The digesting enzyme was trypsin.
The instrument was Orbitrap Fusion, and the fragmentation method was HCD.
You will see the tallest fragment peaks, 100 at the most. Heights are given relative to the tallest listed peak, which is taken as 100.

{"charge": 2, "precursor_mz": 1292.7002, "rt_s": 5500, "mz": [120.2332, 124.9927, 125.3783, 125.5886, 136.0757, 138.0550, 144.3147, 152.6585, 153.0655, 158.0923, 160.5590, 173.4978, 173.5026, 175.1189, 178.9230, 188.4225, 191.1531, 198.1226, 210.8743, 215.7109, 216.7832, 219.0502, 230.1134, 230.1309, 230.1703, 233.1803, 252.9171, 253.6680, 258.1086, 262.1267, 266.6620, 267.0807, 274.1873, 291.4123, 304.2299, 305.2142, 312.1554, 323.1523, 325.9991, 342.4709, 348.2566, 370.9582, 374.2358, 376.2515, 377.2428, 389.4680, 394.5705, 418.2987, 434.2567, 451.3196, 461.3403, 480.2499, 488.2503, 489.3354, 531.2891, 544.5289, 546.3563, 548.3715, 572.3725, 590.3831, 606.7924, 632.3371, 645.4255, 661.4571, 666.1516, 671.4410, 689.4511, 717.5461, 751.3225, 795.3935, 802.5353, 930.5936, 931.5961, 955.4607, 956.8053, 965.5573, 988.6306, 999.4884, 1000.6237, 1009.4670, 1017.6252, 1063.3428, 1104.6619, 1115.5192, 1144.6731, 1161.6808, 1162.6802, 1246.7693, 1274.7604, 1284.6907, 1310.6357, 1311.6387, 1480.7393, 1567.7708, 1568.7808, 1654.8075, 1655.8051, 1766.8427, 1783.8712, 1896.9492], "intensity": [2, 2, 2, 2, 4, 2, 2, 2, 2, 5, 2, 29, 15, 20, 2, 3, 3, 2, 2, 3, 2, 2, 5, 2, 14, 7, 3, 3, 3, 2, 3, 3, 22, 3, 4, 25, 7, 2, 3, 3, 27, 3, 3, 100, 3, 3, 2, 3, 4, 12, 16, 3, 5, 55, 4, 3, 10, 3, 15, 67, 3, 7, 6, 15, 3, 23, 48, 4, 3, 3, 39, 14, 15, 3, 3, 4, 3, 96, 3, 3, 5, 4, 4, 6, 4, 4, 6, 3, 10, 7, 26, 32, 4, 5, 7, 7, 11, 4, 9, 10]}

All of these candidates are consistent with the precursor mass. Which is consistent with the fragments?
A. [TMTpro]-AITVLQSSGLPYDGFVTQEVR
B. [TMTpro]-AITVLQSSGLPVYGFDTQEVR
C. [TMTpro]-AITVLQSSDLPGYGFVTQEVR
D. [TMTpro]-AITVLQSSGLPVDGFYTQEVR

Option D: [TMTpro]-AITVLQSSGLPVDGFYTQEVR. Matched b and y ions per candidate: 18 for A, 18 for B, 15 for C and 20 for D.

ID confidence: 99%
Assigned peaks:
136.08,Imm-Y
158.09,y1-NH3
175.12,y1
230.11,int. TQ
258.11,int. QE
274.19,y2
305.21,tag ion
312.16,int. PVD
348.26,a1
376.25,b1
461.34,a2
489.34,b2
531.29,y4
572.37,b3-H2O
590.38,b3
632.34,y5
661.46,a4
671.44,b4-H2O
689.45,b4
795.39,y6
802.54,b5
930.59,b6
931.60,b6 isotope
999.49,y8
1017.63,b7
1104.66,b8
1161.68,b9
1162.68,b9 isotope
1246.77,a10
1274.76,b10
1310.64,y11
1311.64,y11 isotope
1480.74,y13
1567.77,y14
1568.78,y14 isotope
1654.81,y15
1655.81,y15 isotope